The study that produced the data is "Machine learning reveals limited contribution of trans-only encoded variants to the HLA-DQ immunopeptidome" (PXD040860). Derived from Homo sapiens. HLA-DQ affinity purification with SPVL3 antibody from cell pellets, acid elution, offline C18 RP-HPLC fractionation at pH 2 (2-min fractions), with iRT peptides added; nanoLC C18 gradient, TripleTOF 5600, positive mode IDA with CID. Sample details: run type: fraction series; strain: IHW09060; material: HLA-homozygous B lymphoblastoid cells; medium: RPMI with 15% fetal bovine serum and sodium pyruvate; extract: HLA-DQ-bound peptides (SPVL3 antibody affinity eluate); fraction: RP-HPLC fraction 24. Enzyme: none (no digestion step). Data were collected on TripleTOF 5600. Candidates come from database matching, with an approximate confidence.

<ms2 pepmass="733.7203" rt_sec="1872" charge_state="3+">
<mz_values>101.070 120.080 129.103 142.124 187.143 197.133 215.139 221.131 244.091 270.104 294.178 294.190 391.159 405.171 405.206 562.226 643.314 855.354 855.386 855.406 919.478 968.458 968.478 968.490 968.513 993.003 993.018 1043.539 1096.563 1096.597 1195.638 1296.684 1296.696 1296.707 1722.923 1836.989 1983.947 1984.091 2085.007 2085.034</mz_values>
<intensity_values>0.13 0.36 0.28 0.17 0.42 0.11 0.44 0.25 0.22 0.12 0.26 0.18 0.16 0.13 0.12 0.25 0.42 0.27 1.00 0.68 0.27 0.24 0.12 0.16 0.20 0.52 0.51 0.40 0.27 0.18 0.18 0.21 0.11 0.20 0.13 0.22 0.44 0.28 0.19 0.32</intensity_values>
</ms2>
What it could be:
1. ITFDQANLTVKLPDGYEFK: almost certain
Modifications: none
Elemental formula: C102H155N23O31
Monoisotopic mass: 2198.1259 Da
Error: +6.0 ppm
Explained intensity: 55%
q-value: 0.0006
From protein: Galectin-1 (LGALS1, P09382)
Organism: Homo sapiens
Observed mass: 2198.139 Da
Order taken from the database: Q5-L8, P13-D14, G15-E17, F18-K19
Annotation:
101.070  Q immonium
120.080  F immonium
129.103  y1-H2O
187.143  a2
197.133  b2-H2O
215.139  b2
244.091  int DQ
270.104  int PDG
294.178  y2
391.159  int FDQ
405.206  y3-H2O
643.314  y5
855.386  y7
919.478  y16 2+
968.478  y8
993.003  y17 2+
1043.539  y18 2+
1096.563  y9
1195.638  y10
1296.684  y11
1722.923  y15